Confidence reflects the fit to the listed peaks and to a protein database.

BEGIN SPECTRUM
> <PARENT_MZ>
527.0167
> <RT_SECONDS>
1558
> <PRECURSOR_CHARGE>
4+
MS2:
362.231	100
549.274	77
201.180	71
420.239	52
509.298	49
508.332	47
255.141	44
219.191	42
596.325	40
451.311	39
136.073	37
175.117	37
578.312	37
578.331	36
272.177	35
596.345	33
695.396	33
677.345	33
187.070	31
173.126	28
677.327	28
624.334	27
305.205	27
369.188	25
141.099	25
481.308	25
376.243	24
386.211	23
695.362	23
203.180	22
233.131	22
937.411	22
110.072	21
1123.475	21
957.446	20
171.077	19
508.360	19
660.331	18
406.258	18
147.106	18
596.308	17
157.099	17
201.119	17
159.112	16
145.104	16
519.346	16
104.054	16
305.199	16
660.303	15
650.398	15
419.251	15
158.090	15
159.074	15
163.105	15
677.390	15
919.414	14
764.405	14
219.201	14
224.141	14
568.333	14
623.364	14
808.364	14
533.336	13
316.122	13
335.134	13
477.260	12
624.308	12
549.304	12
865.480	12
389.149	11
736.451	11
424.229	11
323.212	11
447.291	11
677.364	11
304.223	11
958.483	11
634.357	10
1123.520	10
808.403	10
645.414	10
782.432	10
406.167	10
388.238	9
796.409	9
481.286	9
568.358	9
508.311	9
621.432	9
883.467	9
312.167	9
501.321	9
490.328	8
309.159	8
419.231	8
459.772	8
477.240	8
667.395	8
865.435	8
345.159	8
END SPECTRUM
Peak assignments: immonium M (104.054) | immonium Y (136.073) | y1-17 (158.090) | y1 (175.117) | y2-17 (255.141) | b1 (362.231) | y3-17 (369.188) | y3 (386.211) | int(QYN) (406.167) | a2 (481.308) | b2 (509.298) | y4 (549.274) | a3 (568.333) | b3 (596.325) | y5-17 (660.303) | y5 (677.327) | b4-18 (677.390) | b4 (695.396) | b5 (782.432) | y6 (808.364) | b6 (883.467) | y7 (937.411) | y9 (1123.475)
Match: [iTRAQ8plex]-GFSVSTVGEEMQYNPR (0.90)
Elemental formula: C84[13C]7H141N24[15N]O30S | Precursor error: +8.3 ppm | Intensity explained: 33% | Bond coverage: 13 of 15 | Observed mass: 2104.038 Da | Order not shown by the fragments: G8-E9, N14-P15

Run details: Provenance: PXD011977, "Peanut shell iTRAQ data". The sample was prepared from Arachis hypogaea. Sample details: run type: fraction series; material: shell; extract: high-pH reversed-phase peptide fraction; itraq channels: mixed treatment conditions. The digesting enzyme was trypsin. Acquired on TripleTOF 5600.